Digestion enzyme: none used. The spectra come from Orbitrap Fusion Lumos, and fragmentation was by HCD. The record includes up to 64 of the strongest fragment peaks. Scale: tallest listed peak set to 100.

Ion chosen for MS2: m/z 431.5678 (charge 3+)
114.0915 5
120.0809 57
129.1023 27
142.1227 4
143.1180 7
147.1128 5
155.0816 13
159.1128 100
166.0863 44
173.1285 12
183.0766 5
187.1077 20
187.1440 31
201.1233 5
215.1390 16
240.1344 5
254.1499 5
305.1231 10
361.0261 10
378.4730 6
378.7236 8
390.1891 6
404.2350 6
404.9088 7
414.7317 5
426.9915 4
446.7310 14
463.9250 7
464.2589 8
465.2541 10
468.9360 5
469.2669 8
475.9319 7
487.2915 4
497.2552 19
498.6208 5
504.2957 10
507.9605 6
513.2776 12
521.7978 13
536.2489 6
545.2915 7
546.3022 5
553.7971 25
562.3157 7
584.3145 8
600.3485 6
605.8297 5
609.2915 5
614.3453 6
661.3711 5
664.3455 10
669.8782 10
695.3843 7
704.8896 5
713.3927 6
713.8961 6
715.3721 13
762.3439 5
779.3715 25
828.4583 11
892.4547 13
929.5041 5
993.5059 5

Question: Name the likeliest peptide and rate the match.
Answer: SVLTIDKM(+15.99)QNK (high, 99%)

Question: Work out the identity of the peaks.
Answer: y1-H2O at 129.1023; y1 at 147.1128; a2 at 159.1128; b2 at 187.1077; y6++ at 390.1891; y7-CH4SO++ at 414.7317; y7++ at 446.7310; y8-CH4SO++ at 465.2541; y8++ at 497.2552; y9-CH4SO++ at 521.7978; y4 at 536.2489; y9++ at 553.7971; y5-CH4SO at 600.3485; y5 at 664.3455; y6-CH4SO at 715.3721; y6-NH3 at 762.3439; y6 at 779.3715; y7-CH4SO at 828.4583; y7 at 892.4547; y8-CH4SO at 929.5041; y8 at 993.5059

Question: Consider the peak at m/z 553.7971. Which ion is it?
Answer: The peak at m/z 553.7971 comes from y9++, that is, the last 9 residues (LTIDKMQNK), charge 2+.

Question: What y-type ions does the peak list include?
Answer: y1, y4, y5, y6, y7, y8 and y9.

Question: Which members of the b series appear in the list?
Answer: b2.

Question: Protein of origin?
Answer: Vascular endothelial growth factor receptor 1 (FLT1, P17948), residues 294 to 304.